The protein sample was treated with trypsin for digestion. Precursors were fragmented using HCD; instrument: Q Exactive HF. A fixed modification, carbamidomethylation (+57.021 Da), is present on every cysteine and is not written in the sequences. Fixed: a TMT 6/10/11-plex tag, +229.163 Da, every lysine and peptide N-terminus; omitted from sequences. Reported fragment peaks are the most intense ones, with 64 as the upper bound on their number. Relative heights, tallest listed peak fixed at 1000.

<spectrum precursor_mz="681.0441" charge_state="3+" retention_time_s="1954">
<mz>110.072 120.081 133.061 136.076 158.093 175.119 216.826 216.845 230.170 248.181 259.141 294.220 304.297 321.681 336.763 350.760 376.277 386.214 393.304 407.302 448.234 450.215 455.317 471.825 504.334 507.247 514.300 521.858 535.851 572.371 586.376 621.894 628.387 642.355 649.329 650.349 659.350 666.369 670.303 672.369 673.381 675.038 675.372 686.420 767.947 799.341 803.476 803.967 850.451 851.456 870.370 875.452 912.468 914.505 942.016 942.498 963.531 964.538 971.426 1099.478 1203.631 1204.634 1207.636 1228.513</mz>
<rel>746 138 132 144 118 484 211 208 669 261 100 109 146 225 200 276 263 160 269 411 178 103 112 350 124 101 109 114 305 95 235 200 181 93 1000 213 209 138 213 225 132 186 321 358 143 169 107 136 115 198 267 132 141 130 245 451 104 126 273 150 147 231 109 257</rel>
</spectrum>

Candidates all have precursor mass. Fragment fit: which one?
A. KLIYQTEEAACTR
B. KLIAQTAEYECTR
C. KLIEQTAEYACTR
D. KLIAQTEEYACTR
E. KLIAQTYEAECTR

Answer: C

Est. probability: 0.99
Identified fragments:
136.076,imm. Y
158.093,y1-NH3
175.119,y1
230.170,intact tag
259.141,y2-NH3
294.220,b1 2+
350.760,b2 2+
407.302,b3 2+
471.825,b4 2+
535.851,b5 2+
586.376,b6 2+
621.894,b7 2+
670.303,y5
675.038,precursor-H2O 3+
675.372,precursor-NH3 3+
686.420,b8 2+
767.947,b9 2+
799.341,y6
803.476,b10 2+
870.370,y7
971.426,y8
1099.478,y9
1228.513,y10